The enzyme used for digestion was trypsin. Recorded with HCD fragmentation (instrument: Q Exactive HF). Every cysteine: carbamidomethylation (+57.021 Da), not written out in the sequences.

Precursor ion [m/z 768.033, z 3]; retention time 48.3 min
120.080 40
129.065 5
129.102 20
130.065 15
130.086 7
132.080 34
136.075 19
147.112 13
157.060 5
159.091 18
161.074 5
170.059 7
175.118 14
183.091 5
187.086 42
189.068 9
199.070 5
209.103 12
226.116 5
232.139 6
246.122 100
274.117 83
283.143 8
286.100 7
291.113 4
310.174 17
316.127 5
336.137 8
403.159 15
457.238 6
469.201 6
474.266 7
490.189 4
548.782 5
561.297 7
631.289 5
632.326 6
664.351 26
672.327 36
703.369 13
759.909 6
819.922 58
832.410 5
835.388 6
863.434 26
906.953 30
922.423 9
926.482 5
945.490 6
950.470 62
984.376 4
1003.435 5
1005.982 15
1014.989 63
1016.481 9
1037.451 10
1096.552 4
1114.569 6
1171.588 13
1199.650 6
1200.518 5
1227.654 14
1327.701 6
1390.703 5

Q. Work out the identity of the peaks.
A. 175.118 -> y1, 474.266 -> y4, 561.297 -> y5, 632.326 -> y6, 703.369 -> y7, 832.410 -> y8, 945.490 -> y9, 1171.588 -> y11, 1327.701 -> y12, 664.351 -> y12^2, 819.922 -> y15^2, 863.434 -> y16^2, 906.953 -> y17^2, 950.470 -> y18^2, 1014.989 -> y19^2, 274.117 -> b2, 403.159 -> b3, 490.189 -> b4, 457.238 -> y4-17, 1005.982 -> y19-18^2, 246.122 -> a2, 316.127 -> internal WE, 159.091 -> immonium W

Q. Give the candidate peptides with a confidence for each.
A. SWESSSPVDRPELEAASPTTR
Match probability: 99%
Could also be: none

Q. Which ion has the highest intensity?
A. Assignment for m/z 246.122: a2, i.e. the first 2 residues (SW), charge 1+, minus CO.

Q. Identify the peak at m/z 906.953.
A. The ion y17^2 gives the peak at m/z 906.953; it corresponds to the last 17 residues (SSPVDRPELEAASPTTR), charge 2+.

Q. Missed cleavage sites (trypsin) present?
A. No.

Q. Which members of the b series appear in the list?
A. b2, b3 and b4.